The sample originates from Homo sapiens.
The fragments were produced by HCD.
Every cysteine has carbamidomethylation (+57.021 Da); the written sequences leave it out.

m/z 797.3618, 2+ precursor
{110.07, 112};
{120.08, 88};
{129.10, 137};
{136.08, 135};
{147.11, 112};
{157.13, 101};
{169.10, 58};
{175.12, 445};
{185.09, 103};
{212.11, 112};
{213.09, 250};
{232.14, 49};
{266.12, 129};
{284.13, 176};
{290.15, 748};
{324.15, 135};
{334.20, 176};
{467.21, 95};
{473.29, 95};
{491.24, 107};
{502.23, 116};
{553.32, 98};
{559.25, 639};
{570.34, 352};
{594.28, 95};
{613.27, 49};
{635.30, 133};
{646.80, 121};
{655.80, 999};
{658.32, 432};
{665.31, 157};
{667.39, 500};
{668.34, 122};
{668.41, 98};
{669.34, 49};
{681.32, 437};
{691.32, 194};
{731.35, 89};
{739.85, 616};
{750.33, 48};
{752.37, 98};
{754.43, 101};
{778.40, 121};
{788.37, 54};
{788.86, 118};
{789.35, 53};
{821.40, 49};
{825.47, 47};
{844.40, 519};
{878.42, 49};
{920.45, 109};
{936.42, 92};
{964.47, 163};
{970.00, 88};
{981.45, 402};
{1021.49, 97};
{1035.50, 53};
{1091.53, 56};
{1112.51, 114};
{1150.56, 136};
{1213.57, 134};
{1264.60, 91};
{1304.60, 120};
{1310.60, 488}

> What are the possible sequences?
DPAPTMHWVGPDDR
Confidence: very strong
Alternatives: none in contention

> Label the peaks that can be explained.
655.80 (y11^2+); 290.15 (y2); 559.25 (y5); 739.85 (y13^2+); 844.40 (y7); 1310.60 (y11); 175.12 (y1); 658.32 (y6); 981.45 (y8); 213.09 (b2); 691.32 (y12^2+); 284.13 (b3); 324.15 (int(HW)); 635.30 (int(PAPTMH)); 266.12 (b3-18); 646.80 (y11-18^2+); 502.23 (y4); 110.07 (Imm-H); 491.24 (y8^2+); 185.09 (a2); 467.21 (int(PTMH)); 169.10 (int(PA)); 613.27 (b6); 750.33 (b7)

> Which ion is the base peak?
The signal at m/z 655.80 is annotated y11^2+: the last 11 residues (PTMHWVGPDDR), charge 2+.

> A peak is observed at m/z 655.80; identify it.
Assignment for m/z 655.80: y11^2+, i.e. the last 11 residues (PTMHWVGPDDR), charge 2+.